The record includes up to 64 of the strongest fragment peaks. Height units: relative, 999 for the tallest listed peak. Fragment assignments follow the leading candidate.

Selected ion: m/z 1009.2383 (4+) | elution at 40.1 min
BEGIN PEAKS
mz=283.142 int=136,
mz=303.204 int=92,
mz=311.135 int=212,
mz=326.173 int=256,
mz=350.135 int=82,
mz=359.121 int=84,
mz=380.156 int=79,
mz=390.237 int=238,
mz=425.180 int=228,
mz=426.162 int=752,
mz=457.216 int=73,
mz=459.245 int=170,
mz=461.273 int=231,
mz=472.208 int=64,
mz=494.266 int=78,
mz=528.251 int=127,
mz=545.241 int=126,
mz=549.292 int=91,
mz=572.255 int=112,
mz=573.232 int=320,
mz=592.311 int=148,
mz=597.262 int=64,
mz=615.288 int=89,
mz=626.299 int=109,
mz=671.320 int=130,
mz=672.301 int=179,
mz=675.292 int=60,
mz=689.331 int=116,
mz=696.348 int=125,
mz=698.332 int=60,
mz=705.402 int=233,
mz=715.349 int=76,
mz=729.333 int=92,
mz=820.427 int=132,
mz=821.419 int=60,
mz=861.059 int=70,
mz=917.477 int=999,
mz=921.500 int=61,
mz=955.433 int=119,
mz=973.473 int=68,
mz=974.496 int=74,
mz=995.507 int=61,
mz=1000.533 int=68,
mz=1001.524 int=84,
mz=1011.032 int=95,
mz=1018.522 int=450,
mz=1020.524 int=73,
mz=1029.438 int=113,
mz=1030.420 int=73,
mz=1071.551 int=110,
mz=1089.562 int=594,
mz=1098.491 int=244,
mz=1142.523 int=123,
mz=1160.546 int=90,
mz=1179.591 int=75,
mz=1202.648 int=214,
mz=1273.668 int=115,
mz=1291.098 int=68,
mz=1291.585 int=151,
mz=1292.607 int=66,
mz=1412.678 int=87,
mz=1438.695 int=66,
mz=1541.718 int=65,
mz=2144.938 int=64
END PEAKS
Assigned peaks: y3+ +VGK 303.204; y4+ +S 390.237; y5+ +A 461.273; y6+ +M 592.311; y7+ +L 705.402; y8+ +D 820.427; y9+ +P 917.477; y9++ 459.245; y10+ +T 1018.522; y11+ +A 1089.562; y12+ +I 1202.648; y13+ +A 1273.668; b7+ 689.331; b13+ 1291.585; y10-H2O+ 1000.533; y11-H2O+ 1071.551; b4-NH3+ 311.135; b5-H2O+ 425.180; b5-NH3+ 426.162; b6-H2O+ 572.255; b6-NH3+ 573.232; b7-H2O+ 671.320; b7-NH3+ 672.301; b8-NH3+ 729.333; b11-H2O+ 1029.438; b11-NH3+ 1030.420; b12-H2O+ 1142.523; b24-NH3++ 1291.098; internal PDL 326.173; internal DYA 350.135; internal GADD 359.121; internal PDLM 457.216; internal PDLMA 528.251
Ranking:
1) QAGADFVGADDLMEKIKGGWMDFDYAIATPDLMASVGK (prob. 90%)
Theoretical neutral mass: 4032.8948 Da
Matched intensity: 73%
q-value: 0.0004
Protein: Large ribosomal subunit protein uL1 (rplA, A0A0K2G9K8)
Position in protein: 85-122
Organism: Nitrospira moscoviensis
Neutral mass: 4032.924 Da
Residues whose order the peaks leave open: Q1-V7, G8-M13, E14-Y25, V36-K38

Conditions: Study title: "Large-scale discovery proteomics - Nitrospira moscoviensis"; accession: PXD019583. Sample: Nitrospira moscoviensis. Sample details: strain: M-1; genome: NZ_CP011801.1; material: cells; medium: NOB mineral salts medium with nitrite; setting: membrane bioreactor, steady state; extract: membrane protein fraction (DDM solubilised). The proteins underwent trypsin digestion. Mass spectrometer used: Q Exactive.